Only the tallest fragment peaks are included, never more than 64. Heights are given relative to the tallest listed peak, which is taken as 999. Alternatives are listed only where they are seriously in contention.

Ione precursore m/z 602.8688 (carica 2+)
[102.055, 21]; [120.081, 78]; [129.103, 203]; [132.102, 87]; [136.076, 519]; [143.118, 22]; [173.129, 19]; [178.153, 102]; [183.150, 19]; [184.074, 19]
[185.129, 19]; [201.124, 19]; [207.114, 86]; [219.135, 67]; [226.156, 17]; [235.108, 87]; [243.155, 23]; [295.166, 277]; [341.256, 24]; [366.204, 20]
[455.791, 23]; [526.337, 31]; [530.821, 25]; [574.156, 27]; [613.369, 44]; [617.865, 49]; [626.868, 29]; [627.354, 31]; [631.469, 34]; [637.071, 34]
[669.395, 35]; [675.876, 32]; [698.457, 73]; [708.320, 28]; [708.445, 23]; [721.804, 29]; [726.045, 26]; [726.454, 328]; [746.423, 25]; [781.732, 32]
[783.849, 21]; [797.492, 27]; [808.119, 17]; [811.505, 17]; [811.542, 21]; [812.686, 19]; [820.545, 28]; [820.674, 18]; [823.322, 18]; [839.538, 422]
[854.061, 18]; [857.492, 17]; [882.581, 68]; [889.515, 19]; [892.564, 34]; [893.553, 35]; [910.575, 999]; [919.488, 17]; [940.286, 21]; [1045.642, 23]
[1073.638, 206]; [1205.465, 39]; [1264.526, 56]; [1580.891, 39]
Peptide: KLVGQSIIAYL
Estimated probability: 99%
Calculated monoisotopic mass: 1203.7227 Da; Bonds covered: 7 of 10; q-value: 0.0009; Species: Homo sapiens
Fragment assignments: 132.102 is y1+, 136.076 is imm(Y), 173.129 is internal-SI-CO, 185.129 is internal-IA, 201.124 is internal-SI, 207.114 is internal-AY-CO, 235.108 is internal-AY, 295.166 is y2+, 341.256 is b3+, 366.204 is y3+, 455.791 is b9++, 526.337 is b5+, 613.369 is b6+, 698.457 is a7+, 708.445 is b7-H2O+, 726.454 is b7+, 811.542 is a8+, 839.538 is b8+, 882.581 is a9+, 892.564 is b9-H2O+, 893.553 is b9-NH3+, 910.575 is b9+, 1045.642 is a10+, 1073.638 is b10+

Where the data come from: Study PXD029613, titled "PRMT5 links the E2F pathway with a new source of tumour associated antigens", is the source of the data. Species of origin: Homo sapiens. Keep in mind that nobody digested this sample with a protease before measuring it. Measured on Orbitrap Fusion Lumos.